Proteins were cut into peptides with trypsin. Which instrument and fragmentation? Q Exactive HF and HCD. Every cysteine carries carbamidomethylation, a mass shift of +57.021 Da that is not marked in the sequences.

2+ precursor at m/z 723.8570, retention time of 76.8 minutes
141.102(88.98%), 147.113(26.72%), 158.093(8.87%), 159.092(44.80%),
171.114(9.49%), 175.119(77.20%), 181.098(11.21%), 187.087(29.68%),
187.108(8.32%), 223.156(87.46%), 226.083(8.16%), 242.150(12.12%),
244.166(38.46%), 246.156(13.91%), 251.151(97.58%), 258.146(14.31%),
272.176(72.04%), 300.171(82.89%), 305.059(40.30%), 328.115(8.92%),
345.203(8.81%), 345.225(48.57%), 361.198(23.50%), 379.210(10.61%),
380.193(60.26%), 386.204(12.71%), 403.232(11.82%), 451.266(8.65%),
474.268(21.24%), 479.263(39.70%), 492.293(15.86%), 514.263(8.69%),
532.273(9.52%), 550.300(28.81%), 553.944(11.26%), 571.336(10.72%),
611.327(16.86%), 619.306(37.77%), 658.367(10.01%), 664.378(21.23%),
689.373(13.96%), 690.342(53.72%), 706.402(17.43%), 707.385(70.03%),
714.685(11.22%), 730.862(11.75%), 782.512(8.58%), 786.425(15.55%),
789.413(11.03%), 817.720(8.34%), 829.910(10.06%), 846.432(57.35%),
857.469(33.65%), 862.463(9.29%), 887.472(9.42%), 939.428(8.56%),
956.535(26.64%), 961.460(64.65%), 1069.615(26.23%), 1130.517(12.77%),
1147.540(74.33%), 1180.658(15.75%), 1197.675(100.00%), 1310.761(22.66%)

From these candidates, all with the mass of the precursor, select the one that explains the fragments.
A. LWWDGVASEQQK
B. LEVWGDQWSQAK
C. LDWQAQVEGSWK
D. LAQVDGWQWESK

LWWDGVASEQQK, choice A. b and y ions with a match: 10 for A, 1 for B, 1 for C and 1 for D.

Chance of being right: 99%
Labelled peaks: 300.17 is b2 | 1147.54 is y10 | 272.18 is a2 | 961.46 is y9 | 846.43 is y8 | 690.34 is y6 | 159.09 is imm. W | 619.31 is y5 | 147.11 is y1 | 258.15 is y2-NH3 | 1130.52 is y10-NH3 | 386.20 is y3-NH3 | 403.23 is y3 | 789.41 is y7 | 532.27 is y4 | 514.26 is y4-H2O